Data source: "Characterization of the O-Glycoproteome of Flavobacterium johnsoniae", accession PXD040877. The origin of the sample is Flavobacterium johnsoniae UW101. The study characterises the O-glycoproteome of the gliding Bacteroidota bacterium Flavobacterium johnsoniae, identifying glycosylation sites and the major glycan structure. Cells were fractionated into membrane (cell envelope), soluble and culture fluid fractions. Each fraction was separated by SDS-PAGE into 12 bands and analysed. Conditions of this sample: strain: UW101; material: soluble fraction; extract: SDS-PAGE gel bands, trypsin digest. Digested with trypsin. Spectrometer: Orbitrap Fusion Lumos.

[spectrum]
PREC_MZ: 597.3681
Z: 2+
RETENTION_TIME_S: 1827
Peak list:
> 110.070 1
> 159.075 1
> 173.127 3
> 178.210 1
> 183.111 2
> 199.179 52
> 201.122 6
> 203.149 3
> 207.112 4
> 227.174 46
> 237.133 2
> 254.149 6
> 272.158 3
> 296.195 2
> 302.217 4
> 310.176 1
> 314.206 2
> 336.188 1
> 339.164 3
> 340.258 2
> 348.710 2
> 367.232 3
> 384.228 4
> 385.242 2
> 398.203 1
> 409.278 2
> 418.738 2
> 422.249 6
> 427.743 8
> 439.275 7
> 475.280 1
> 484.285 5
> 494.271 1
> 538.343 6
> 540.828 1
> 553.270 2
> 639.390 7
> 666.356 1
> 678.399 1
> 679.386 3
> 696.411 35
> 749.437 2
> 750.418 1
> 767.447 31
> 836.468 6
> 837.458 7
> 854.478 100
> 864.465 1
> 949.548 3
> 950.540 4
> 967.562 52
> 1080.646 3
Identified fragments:
y1: 203.149
y2: 302.217
y3: 439.275
y4: 538.343
y5: 639.390
y6: 696.411
y6++: 348.710
y7: 767.447
y7++: 384.228
y8: 854.478
y8++: 427.743
y9: 967.562
y9++: 484.285
y10: 1080.646
y10++: 540.828
b2: 227.174
b3: 340.258
y3-NH3: 422.249
y6-H2O: 678.399
y6-NH3: 679.386
y7-H2O: 749.437
y7-NH3: 750.418
y8-H2O: 836.468
y8-NH3: 837.458
y8-H2O++: 418.738
y9-H2O: 949.548
y9-NH3: 950.540
y9-H2O++: 475.280
b4-H2O: 409.278
a2: 199.179
SA internal: 159.075
IS-CO internal: 173.127
IS-H2O internal: 183.111
IS internal: 201.122
VH internal: 237.133
ISA-H2O internal: 254.149
ISA internal: 272.158
LIS-H2O internal: 296.195
LIS internal: 314.206
LISA internal: 385.242
H immonium: 110.070
Proposed sequence: LLISAGTVHVR(me2)
Confidence in the match: 0.90
Alternatives: none in contention
Modified residues: dimethylation on R11
Elemental formula: C54H96N16O14
Monoisotopic mass: 1192.7292 Da
Bond coverage: 10 of 10
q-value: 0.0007
Protein's organism: Flavobacterium johnsoniae
Observed mass: 1192.722 Da
Residues whose order the peaks leave open: none